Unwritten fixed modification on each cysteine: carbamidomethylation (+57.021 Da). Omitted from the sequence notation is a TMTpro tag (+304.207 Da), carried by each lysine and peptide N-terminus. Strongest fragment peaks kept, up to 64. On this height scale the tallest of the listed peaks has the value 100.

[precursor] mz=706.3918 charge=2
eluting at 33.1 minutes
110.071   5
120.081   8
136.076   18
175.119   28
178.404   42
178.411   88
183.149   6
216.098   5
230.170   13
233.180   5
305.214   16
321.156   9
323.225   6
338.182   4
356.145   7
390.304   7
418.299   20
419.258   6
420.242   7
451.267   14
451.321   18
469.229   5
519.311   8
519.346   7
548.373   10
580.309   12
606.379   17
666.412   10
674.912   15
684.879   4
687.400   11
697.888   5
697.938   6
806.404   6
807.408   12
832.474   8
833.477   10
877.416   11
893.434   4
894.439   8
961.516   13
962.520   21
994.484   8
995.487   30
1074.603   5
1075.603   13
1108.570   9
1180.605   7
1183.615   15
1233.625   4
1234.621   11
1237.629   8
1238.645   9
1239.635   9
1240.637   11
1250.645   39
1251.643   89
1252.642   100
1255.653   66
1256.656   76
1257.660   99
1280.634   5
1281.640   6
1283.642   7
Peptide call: LTSPEELYR
Est. probability: 0.99
PTMs: only the fixed ones; Calculated mass: 1410.7679 Da; Precursor mass error: +0.8 ppm; Matched intensity: 17%; Backbone bonds with an ion: 7 of 8; Protein match: Activator of 90 kDa heat shock protein ATPase homolog 1 (AHSA1, O95433); Organism: Homo sapiens; Peptide ends: one end was not made by the enzyme; Order not fixed by the main ion series: P4-E5
Labelled peaks:
175.119: y1+
338.182: y2+
451.267: y3+
580.309: y4+
806.404: y6+
893.434: y7+
994.484: y8+
418.299: b1+
519.346: b2+
606.379: b3+
832.474: b5+
961.516: b6+
1074.603: b7+
321.156: y2-NH3+
390.304: a1+
136.076: imm(Y)
305.214: intact tag

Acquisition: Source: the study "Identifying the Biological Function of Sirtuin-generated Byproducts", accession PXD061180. Species: Homo sapiens. Experimental condition: strain: HCT116; material: cell lysate; extract: soluble fraction after 48-58 °C heat gradient; multiplexed treatments: water control, O-acetyl-ADP-ribose, ADP-ribose, nicotinamide, NAD, AMP (1 mM each). Digested with trypsin. Instrument = Orbitrap Fusion Lumos; fragmentation = HCD.